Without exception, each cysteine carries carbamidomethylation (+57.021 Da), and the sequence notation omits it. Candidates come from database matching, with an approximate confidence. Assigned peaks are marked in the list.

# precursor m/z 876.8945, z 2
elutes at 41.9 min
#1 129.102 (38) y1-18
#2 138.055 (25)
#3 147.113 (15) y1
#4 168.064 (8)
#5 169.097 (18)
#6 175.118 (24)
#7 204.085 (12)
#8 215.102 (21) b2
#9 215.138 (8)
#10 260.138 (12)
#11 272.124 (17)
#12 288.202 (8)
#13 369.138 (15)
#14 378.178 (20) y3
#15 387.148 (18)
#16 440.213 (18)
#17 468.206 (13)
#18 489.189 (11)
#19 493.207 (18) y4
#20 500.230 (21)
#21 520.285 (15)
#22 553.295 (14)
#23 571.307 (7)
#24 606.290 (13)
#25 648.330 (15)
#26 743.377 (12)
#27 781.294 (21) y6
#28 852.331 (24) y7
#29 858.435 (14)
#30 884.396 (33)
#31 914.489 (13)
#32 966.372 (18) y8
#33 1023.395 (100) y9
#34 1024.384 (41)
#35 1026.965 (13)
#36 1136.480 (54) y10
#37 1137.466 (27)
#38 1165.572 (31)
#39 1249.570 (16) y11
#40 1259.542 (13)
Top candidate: VDSTTLLGNACQDCAK
Estimated probability: 99%
Alternative assignments: -
Elemental formula: C69H117N21O28S2
Monoisotopic mass: 1751.7818 Da
Matched intensity: 41%
Bond coverage: 10 of 15
From protein: Protein FAM118A (Fam118a, Q91YN1)
Taxon: Mus musculus

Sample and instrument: Sample organism: Mus musculus. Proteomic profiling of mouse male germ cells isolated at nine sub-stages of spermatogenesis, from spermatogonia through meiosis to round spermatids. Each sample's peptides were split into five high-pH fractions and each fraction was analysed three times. Recorded for this sample: material: male germ cells; time: round spermatids; fraction: fraction 1. Proteins were proteolysed with trypsin. How were the spectra acquired? On Q Exactive HF, using HCD.